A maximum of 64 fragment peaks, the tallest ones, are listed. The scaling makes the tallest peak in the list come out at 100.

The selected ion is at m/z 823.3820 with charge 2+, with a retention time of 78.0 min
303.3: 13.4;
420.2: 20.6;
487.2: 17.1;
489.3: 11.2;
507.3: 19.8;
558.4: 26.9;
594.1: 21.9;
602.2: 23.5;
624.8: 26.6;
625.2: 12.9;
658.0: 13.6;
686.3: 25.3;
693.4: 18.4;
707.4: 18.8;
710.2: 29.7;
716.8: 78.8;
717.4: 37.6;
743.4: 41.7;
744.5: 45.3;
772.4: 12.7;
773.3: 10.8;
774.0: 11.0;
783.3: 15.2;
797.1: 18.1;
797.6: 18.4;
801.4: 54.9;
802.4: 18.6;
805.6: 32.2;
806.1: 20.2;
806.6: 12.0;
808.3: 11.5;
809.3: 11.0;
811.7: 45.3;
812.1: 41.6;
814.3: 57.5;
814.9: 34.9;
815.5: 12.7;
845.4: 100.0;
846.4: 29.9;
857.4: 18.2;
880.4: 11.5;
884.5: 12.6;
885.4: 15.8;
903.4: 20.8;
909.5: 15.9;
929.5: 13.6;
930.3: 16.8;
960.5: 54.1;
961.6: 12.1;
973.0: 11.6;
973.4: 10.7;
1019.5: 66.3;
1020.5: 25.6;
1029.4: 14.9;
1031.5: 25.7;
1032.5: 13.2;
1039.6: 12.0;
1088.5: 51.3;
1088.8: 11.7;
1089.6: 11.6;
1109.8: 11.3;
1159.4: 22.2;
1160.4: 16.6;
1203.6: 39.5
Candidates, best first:
1. MLLEAGADPMQADQR: very high, 99%
PTMs: none
Calculated mass: 1644.7600 Da
Precursor error: -6.4 ppm
Cleavages seen: 8 of 14
Organism: Prymnesium parvum
Order not fixed by the main ion series: M1-E4, P9-M10, A12-D13, Q14-R15
Labelled peaks: y7 at 845.4; precursor-H2O^2+ at 814.3; b8 at 801.4; y8 at 960.5; y10 at 1088.5; y7 M+1 at 846.4; b5 at 558.4; y9 at 1031.5; b7 at 686.3; y11 at 1159.4; b8 M+1 at 802.4; b4 at 487.2; y11 M+1 at 1160.4; b8-H2O at 783.3; b10 at 1029.4; y2 at 303.3; y9 M+1 at 1032.5; y8 M+1 at 961.6; b9-H2O at 880.4; y4 at 489.3

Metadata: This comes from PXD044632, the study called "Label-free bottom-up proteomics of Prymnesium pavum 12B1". This sample is of Prymnesium parvum origin. Sample conditions: strain: 12B1; material: lyophilized cell pellet; extract: tryptic peptides (urea/SDS lysate). Enzyme used for proteolysis: trypsin. Fragment spectra were generated by CID and measured on Orbitrap Fusion. Low-resolution MS/MS; allow 0.5 m/z on fragment masses.